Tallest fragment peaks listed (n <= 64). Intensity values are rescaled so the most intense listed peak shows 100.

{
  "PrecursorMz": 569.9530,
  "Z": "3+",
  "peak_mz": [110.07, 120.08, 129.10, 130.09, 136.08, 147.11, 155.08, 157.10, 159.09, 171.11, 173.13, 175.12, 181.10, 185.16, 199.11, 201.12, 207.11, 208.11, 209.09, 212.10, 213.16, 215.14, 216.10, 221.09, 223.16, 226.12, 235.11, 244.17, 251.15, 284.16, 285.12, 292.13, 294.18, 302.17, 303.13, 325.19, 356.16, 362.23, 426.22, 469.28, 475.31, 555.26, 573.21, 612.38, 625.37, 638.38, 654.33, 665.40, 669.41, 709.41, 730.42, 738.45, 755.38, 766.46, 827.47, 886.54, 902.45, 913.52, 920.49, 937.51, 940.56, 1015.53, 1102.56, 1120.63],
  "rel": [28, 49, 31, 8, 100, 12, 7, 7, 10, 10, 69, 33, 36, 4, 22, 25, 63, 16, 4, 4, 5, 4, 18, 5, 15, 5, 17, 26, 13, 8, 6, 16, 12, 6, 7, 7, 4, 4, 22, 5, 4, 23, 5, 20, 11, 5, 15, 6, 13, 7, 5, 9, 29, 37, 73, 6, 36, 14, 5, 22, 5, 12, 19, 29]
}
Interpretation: AYGVSQSLFTVEGGHR
Probability correct: 99%
Other possibilities: none close
Modifications: none | Elemental formula: C75H114N22O24 | Monoisotopic mass: 1706.8376 Da | Backbone bonds with an ion: 10 of 15 | Measured neutral mass: 1706.837 Da | Cleavage: one end was not made by the enzyme
Assignments: y1 (175.12), y4 (426.22), y5 (555.26), y6 (654.33), y7 (755.38), y8 (902.45), y9 (1015.53), y10 (1102.56), b2 (235.11), b3 (292.13), a2 (207.11), int(GV-CO) (129.10), int(GV) (157.10), int(SL-CO) (173.13), int(SL) (201.12), int(SQ) (216.10), int(YG) (221.09), int(SQS-H2O) (285.12), int(SQS) (303.13), imm H (110.07), imm F (120.08), imm Y (136.08)

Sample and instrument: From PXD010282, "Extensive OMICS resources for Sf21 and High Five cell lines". Organisms in this study: Spodoptera frugiperda and Trichoplusia ni. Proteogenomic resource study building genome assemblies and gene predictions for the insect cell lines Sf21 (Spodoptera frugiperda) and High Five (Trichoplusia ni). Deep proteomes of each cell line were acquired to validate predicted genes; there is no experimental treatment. Experimental condition: strain: Sf21; material: cells; extract: tryptic peptides, high pH reversed-phase prefractionated; method: MaxQuant Andromeda peak list, HCD FTMS. For digestion, trypsin was used. Processing: isotope clusters collapsed and converted to charge 1; other peaks left as measured.